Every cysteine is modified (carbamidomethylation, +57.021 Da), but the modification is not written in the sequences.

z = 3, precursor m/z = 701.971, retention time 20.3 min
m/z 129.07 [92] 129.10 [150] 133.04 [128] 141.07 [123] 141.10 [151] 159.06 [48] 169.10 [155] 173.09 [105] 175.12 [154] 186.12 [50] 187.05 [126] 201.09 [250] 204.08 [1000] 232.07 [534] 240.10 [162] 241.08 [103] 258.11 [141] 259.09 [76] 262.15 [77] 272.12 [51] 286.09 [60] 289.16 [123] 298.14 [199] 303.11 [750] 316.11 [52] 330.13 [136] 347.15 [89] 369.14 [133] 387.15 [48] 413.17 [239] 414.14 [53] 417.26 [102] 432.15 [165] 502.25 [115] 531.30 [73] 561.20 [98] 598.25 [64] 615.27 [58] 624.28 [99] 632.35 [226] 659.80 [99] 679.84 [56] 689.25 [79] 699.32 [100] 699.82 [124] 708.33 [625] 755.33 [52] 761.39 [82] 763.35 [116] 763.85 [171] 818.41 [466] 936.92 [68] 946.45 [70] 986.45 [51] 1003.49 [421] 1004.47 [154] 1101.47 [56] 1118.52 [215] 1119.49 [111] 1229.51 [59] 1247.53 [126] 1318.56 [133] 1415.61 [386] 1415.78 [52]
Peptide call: CAAEEQPAEDGQGETNKNR 99%
Mods: only the fixed ones
Cleavages seen: 16 of 18
Source protein: Translocation protein SEC63 homolog (SEC63, Q9UGP8)
Position in protein: 490-508
Species: Homo sapiens
Peak identities: a2 204.08, b3 303.11, y13++ 708.33, b2 232.07, y7 818.41, y9 1003.49, AE internal 201.09, PAED internal 413.17, y5 632.35, y10 1118.52, PAE internal 298.14, y14-NH3++ 763.85, b4 432.15, EQ-H2O internal 240.10, PA internal 169.10, y1 175.12, PA-CO internal 141.10, EQ internal 258.11, AEE internal 330.13, EEQ-H2O internal 369.14, a1 133.04, y13-NH3++ 699.82, y2 289.16, y14-H2O++ 763.35, y9++ 502.25, AE-CO internal 173.09, EE-H2O internal 241.08, y3 417.26, y13-H2O++ 699.32, y12++ 659.80, y11++ 624.28, b5 561.20, y6 761.39, b6 689.25, EE internal 259.09, y4 531.30, y17++ 936.92, PAEDGQ internal 598.25, y11-H2O++ 615.27, b4-H2O 414.14, AED internal 316.11, AAE internal 272.12, EEQ internal 387.15

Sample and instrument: Derived from Homo sapiens. Sample conditions: clinical group: histologically normal; time: fetal; material: liver; extract: basic reversed-phase peptide fractionation; method: basic reversed-phase fractionation, LTQ Orbitrap Elite; fraction: 25. Note that fragmentation was by HCD.